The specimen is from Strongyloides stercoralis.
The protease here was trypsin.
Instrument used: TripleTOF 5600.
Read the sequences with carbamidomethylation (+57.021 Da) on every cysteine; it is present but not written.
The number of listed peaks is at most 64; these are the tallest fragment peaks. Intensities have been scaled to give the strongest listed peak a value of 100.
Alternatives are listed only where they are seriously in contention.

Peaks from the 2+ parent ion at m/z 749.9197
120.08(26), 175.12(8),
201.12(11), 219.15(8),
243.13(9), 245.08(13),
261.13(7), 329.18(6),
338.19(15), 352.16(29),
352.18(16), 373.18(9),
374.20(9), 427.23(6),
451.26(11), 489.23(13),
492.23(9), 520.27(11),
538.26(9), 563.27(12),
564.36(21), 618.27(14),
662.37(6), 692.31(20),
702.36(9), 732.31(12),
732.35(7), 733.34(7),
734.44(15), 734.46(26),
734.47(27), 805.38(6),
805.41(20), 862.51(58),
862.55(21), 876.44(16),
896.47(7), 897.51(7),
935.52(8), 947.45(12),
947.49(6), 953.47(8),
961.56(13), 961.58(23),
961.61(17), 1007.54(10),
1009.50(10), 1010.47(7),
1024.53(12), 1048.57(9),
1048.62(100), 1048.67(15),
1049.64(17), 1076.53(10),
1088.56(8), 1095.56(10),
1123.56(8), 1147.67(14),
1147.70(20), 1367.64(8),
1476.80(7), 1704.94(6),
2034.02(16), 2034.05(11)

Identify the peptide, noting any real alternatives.
GFFVSVQGIIIYR
Conf.: 0.90

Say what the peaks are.
  1048.62 y9
  862.51 y7
  352.16 b3
  120.08 immonium F
  734.46 y6
  961.58 y8
  564.36 y4
  338.19 y2
  1147.67 y10
  451.26 y3
  538.26 b5
  1048.57 b10
  175.12 y1
  805.38 b8-17

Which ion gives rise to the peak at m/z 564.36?
The identity of the m/z 564.36 peak is y4: the last 4 residues (IIYR), charge 1+.

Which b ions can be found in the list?
b3, b5 and b10.

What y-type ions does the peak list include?
y1, y2, y3, y4, y6, y7, y8, y9 and y10.

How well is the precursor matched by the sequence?
The error is -6.4 ppm relative to the theoretical m/z of 749.9245.